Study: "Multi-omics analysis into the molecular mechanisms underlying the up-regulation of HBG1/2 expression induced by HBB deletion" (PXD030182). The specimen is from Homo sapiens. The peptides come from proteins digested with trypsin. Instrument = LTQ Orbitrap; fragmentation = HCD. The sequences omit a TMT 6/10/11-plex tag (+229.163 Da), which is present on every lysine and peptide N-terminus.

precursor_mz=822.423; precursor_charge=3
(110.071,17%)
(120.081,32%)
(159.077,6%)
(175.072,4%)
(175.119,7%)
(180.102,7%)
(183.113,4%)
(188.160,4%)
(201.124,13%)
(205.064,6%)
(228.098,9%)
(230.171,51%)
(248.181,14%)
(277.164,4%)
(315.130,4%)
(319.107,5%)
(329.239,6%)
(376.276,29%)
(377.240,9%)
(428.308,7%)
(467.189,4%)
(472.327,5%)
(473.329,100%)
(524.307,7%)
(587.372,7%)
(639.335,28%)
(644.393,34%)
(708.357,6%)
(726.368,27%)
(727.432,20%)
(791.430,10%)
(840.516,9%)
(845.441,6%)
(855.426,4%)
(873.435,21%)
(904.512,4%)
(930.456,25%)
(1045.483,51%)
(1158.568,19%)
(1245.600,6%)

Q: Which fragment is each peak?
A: 120.081 (immonium F) | 159.077 (int(SA)) | 175.072 (int(SS)) | 183.113 (int(LS-H2O)) | 201.124 (int(LS)) | 205.064 (int(M[Oxidation]G)) | 230.171 (intact tag) | 319.107 (int(M[Oxidation]GN)) | 376.276 (y1) | 377.240 (b1) | 473.329 (y2) | 524.307 (b2) | 587.372 (y3) | 639.335 (b3) | 644.393 (y4) | 708.357 (b4-H2O) | 726.368 (b4) | 727.432 (y5-CH4SO) | 791.430 (y5) | 840.516 (y6-CH4SO) | 845.441 (a5) | 855.426 (b5-H2O) | 873.435 (b5) | 904.512 (y6) | 930.456 (b6) | 1045.483 (b7) | 1158.568 (b8) | 1245.600 (b9)

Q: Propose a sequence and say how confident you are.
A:
  FFDSFGN[Deamidated]LSSASAIM[Oxidation]GNPK	almost certain

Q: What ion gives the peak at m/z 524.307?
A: Ion b2 is the peak at m/z 524.307: the first 2 residues (FF), charge 1+.

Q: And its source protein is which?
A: Hemoglobin subunit gamma-2 (HBG2, P69892), residues 42 to 60 (not unique: other genes encoding it, 1).

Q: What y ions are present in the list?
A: y1, y2, y3, y4, y5 and y6.